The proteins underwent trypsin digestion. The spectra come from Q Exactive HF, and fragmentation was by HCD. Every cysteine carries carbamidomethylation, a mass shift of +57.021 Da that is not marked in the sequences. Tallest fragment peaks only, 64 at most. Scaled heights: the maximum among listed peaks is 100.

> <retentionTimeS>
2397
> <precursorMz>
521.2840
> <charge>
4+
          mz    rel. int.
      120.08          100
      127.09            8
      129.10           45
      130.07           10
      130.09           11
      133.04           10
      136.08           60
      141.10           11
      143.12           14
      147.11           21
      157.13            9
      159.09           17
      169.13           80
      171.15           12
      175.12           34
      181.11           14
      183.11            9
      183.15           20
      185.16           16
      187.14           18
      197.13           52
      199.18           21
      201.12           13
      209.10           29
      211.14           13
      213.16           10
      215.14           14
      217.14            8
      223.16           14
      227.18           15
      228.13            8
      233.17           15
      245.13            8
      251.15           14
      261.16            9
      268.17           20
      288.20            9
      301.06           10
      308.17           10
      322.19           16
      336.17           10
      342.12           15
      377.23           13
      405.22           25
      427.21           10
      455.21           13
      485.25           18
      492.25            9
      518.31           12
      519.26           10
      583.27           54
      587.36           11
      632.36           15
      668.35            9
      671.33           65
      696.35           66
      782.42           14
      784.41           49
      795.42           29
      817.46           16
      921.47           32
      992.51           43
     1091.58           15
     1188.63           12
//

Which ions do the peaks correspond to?
y1 +R at 175.12, y2 +F at 322.19, y3 +Y at 485.25, y4 +W at 671.33, y4++ at 336.17, y5 +I at 784.41, y6 +H at 921.47, y7 +A at 992.51, y8 +V at 1091.58, y9 +P at 1188.63, b3 +M[+15.9949]GH at 342.12, b4 +I at 455.21, b5 +Q at 583.27, b6 +L at 696.35, b7 +V at 795.42, a4 at 427.21, a6 at 668.35, internal VP-CO at 169.13, internal AH-CO at 181.11, internal LV-CO at 185.16, internal VP at 197.13, internal AH at 209.10, internal LV at 213.16, internal HI-CO at 223.16, internal HI at 251.15, internal PVA at 268.17, internal GHI at 308.17, internal PVAH at 405.22, internal PVAHI at 518.31, Imm-F at 120.08, Imm-Y at 136.08, Imm-W at 159.09

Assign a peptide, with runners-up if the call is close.
M[+15.9949]GHIQLVVPVAHIWYFR
Certainty: secure

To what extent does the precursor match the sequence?
With a calculated m/z of 521.2831, the error comes to +1.7 ppm.

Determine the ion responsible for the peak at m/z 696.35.
Ion b6 is the peak at m/z 696.35: the first 6 residues (MGHIQL), charge 1+.

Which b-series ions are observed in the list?
b3, b4, b5, b6 and b7.